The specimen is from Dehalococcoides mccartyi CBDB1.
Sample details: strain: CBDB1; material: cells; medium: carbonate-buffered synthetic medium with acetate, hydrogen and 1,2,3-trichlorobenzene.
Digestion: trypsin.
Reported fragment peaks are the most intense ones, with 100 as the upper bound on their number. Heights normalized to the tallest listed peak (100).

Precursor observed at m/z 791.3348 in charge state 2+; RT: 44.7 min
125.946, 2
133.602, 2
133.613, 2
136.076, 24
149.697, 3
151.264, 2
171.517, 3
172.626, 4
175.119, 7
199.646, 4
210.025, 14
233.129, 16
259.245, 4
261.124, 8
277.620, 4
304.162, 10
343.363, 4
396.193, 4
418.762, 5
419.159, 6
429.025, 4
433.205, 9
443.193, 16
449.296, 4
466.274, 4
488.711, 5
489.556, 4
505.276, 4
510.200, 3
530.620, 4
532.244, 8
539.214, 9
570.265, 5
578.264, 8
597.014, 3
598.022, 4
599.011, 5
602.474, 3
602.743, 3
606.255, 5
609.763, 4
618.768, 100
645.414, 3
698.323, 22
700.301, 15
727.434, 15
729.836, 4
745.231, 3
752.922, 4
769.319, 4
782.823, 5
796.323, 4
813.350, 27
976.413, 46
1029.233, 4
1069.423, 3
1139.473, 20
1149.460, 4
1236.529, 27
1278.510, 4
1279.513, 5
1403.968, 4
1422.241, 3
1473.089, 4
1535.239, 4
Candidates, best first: {"[Gln->pyro-Glu]-QAYPYYDQHEER": "99%"}
PTMs: cyclisation to pyroglutamate on the N-terminus | Calculated mass: 1580.6532 Da | Error: +1.2 ppm | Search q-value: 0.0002 | Protein: ABC transporter associated protein with signal peptide, putative periplasmic substrate binding subunit (cbdbA772, A0A916KMB8) | Position in protein: 155-166 | Measured neutral mass: 1580.655 Da | Order not fixed by the main ion series: Q1-A2
Labelled peaks: {"y9(2+)": 618.768, "y7": 976.413, "y9": 1236.529, "y6": 813.350, "Imm-Y": 136.076, "y5": 698.323, "y8": 1139.473, "b4": 443.193, "YP-CO internal": 233.129, "y10(2+)": 700.301, "y2": 304.162, "PYYD internal": 539.214, "y3": 433.205, "YP internal": 261.124, "a5": 578.264, "y1": 175.119, "b5": 606.255, "b10 iso1": 1279.513, "y7(2+)": 488.711, "precursor-NH3(2+)": 782.823, "y4": 570.265, "b10": 1278.510, "y9-H2O(2+)": 609.763, "y6-NH3": 796.323, "b6": 769.319, "b9": 1149.460}